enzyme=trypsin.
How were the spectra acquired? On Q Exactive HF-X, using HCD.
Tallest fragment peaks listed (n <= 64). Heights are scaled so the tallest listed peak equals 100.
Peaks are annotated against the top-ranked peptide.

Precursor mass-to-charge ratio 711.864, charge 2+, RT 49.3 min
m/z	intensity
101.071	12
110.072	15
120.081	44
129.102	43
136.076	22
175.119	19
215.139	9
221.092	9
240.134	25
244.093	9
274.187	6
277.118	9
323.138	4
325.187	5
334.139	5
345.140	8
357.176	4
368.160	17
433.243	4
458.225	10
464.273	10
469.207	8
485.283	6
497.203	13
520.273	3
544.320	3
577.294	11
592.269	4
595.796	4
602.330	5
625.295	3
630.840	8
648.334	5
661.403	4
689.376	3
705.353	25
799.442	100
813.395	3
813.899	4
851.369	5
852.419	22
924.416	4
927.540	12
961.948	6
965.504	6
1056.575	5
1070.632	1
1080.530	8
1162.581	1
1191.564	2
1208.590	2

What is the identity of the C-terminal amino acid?
Lysine, symbol K.

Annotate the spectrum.
101.071 Q immonium, 120.081 F immonium, 129.102 y1-H2O, 215.139 b2, 325.187 b3-H2O, 345.140 TQD internal, 357.176 QDL internal, 433.243 y5, 458.225 b4, 520.273 y6, 577.294 y7, 595.796 y13-H2O^2, 648.334 y8, 705.353 y9, 852.419 y10, 965.504 y11, 1080.530 y12, 1191.564 y13-NH3, 1208.590 y13

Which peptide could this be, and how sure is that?
LTQDLFGAGSGTAGK
How sure: 0.99